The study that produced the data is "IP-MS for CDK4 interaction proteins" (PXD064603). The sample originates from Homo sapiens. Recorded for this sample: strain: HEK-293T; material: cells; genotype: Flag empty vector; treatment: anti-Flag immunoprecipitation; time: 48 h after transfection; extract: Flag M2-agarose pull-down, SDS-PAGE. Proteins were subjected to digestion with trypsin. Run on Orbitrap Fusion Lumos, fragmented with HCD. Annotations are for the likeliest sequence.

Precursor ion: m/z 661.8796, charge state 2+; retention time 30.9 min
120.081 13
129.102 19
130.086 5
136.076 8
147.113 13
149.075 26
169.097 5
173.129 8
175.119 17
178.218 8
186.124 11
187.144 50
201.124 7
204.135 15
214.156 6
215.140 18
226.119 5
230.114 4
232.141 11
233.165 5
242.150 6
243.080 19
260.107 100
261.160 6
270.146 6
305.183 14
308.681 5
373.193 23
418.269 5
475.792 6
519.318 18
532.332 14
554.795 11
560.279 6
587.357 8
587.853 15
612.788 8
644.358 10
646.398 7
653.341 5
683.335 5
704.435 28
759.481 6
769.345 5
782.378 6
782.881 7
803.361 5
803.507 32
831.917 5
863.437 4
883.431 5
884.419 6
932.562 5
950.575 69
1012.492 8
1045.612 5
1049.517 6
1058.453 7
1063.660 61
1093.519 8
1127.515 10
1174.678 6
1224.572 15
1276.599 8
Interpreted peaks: 147.113: y(1)+; 204.135: y(2)+; 305.183: y(3)+; 418.269: y(4)+; 519.318: y(5)+; 704.435: y(6)+; 803.507: y(7)+; 950.575: y(8)+; 475.792: y(8)++; 1063.660: y(9)+; 532.332: y(9)++; 260.107: b(2)+; 373.193: b(3)+; 129.102: y(1)-H2O+; 130.086: y(1)-NH3+; 186.124: y(2)-H2O+; 932.562: y(8)-H2O+; 587.357: y(10)-H2O++; 587.853: y(10)-NH3++; 243.080: b(2)-NH3+; 187.144: int TL-CO; 214.156: int QI-CO; 215.140: int TL; 233.165: int IF-CO; 242.150: int QI; 261.160: int IF; 120.081: imm. F
Suggested sequence: MQIFVK(cam)TLTGK (confidence 0.90)
Molecular formula: C60H103N15O16S | Calculated mass: 1321.7428 Da | Backbone bonds with an ion: 9 of 10 | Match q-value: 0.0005 | Measured neutral mass: 1321.745 Da | Order not fixed by the main ion series: M1-Q2